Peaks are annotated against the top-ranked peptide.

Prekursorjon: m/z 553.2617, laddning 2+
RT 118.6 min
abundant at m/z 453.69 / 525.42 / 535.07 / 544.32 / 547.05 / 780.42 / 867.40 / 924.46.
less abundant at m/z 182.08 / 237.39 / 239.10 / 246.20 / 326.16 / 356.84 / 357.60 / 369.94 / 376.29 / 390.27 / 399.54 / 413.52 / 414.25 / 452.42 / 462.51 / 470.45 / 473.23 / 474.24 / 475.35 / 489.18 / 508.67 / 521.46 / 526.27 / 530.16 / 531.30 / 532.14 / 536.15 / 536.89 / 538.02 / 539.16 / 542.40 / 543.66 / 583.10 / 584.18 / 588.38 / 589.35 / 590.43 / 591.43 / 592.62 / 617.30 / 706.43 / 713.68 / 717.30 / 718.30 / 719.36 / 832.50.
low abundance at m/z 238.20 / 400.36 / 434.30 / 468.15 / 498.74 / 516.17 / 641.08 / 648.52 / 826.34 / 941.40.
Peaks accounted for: 182.08 y1 +Y, 239.10 y2 +G, 326.16 y3 +S, 489.18 y4 +Y, 617.30 b3 +[TMT6plex]-VQC[Carbamidomethyl], 780.42 b4 +Y, 867.40 b5 +S, 924.46 b6 +G, 589.35 a3, 544.32 prec-H2O(2+)
Shortlist:
1. [TMT6plex]-VQC[Carbamidomethyl]YSGY | 85%
PTMs: a TMT 6/10/11-plex tag on the N-terminus and carbamidomethylation on C3
Elemental formula: C46[13C]4H73N10[15N]O15S
Matched intensity: 32%
Bond coverage: 4 of 6
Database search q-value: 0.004
Protein match: Cfh protein (Cfhr2l1, Q5FVP9)
Residues: 175-181
Observed mass: 1104.509 Da
Peptide ends: one end was not made by the enzyme
Residues whose order the peaks leave open: V1-C3

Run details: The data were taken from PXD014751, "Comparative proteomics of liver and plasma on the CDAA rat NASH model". The biological source of the sample is Rattus norvegicus. Sample conditions: strain: Han Wistar (RjHan:WI); time: 12 weeks on diet; diet: CDAA and CSAA animals mixed in one TMT plex. The peptides come from proteins digested with trypsin. How were the spectra acquired? On Orbitrap Fusion Lumos, using CID. Expect fragment mass errors of up to 0.5 m/z.